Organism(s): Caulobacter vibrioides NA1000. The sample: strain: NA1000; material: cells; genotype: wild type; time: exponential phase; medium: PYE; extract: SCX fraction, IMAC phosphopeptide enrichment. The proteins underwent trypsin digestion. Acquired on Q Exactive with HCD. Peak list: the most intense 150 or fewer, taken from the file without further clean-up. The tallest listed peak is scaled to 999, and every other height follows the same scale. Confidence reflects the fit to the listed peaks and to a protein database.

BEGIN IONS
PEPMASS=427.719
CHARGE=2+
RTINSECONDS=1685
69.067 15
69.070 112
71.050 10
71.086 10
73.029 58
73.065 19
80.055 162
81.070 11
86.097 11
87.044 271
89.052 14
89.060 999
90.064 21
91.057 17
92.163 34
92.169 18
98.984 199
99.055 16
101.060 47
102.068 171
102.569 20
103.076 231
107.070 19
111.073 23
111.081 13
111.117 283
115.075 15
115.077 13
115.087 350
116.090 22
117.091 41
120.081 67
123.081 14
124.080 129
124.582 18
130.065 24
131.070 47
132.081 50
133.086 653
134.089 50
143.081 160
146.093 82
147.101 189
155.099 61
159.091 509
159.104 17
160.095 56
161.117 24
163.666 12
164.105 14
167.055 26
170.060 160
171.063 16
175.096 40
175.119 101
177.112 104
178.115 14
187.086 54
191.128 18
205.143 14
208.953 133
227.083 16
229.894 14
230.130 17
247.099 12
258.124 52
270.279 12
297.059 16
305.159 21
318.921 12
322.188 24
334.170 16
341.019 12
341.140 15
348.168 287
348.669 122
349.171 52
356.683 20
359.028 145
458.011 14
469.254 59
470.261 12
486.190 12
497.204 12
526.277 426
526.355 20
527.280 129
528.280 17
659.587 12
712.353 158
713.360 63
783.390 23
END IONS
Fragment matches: y1 +R at 175.119 | y2 +F at 322.188 | y3 +F at 469.254 | y4 +G at 526.277 | y5 +W at 712.353 | y5^2 at 356.683 | y6 +A at 783.390 | b2 +AA at 143.081 | y2-17 at 305.159 | y5-17^2 at 348.168 | a2 at 115.087 | imm F at 120.081 | imm W at 159.091 | a2 M+1 at 116.090 | imm W M+1 at 160.095 | y5-17^2 M+1 at 348.669 | y5-17^2 M+2 at 349.171 | y3 M+1 at 470.261 | y4 M+1 at 527.280 | y4 M+2 at 528.280 | y5 M+1 at 713.360
Match: AAWGFFR (near certain, 99%)
Modified residues: none | Chemical formula: C43H55N11O8 | Intensity explained: 34% | Bond coverage: 6 of 6 | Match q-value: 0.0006 | Protein: N-carbamoylputrescine amidase (CCNA_00212, A0A0H3C689) | Location: 270-276 | Species: Caulobacter vibrioides | Order taken from the database: none